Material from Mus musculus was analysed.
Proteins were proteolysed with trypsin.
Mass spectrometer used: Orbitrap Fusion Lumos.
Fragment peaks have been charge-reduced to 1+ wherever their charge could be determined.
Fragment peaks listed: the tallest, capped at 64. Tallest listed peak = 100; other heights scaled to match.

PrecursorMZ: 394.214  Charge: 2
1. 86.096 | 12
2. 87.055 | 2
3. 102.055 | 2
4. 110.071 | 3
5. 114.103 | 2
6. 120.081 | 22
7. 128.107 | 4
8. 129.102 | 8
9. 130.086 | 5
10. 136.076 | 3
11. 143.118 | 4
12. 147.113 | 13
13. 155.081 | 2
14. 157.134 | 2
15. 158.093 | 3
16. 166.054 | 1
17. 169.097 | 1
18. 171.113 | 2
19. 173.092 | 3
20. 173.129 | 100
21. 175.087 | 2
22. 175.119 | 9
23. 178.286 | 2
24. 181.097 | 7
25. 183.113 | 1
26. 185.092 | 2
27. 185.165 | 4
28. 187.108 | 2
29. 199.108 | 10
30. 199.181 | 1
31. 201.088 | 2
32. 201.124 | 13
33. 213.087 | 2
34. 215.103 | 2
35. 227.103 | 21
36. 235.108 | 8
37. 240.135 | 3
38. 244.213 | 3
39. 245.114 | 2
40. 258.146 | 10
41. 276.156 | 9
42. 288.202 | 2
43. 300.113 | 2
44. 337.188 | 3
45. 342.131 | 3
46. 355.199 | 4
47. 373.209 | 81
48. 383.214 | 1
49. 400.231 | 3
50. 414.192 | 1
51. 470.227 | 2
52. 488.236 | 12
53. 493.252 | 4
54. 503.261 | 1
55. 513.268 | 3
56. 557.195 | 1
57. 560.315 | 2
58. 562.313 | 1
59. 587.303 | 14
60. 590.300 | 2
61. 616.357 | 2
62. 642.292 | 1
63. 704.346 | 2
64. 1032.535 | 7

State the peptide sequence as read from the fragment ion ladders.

Taking the precursor at m/z 394.214 with its charge of 2+, we get a neutral mass of 786.413 Da.

With water plus a proton (19.018) as the starting point, the y ladder from the C-terminus reads:
y1 147.113: +128.095 = K
y2 276.156: +129.043 = E
y3 373.209: +97.053 = P
y4 488.236: +115.027 = D
y5 587.303: +99.067 = V
What remains between the final y ion and the whole peptide (MH+)? 200.12 = perhaps L/I + S, or T + V (order unknown)

Putting the steps together: [200.12]VDPEK. This is not a full sequence.

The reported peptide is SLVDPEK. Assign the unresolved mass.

200.12: SL, 200.116 by calculation
Its calculated mass is 786.412 Da, and the precursor gives 786.413.

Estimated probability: 99%
Fragment annotation:
a2+: 173.129
y3+: 373.209
int. PE: 227.103
y5+: 587.303
y1+: 147.113
b2+: 201.124
immonium L/I: 86.096
y4+: 488.236
int. PE-CO: 199.108
y2-H2O+: 258.146
y2+: 276.156
y1-H2O+: 129.102
y1-NH3+: 130.086
y3-H2O+: 355.199
int. DPE: 342.131
immonium E: 102.055
int. VD-CO: 187.108
int. DP: 213.087
y4-H2O+: 470.227
int. DP-CO: 185.092
int. VD: 215.103
b2-H2O+: 183.113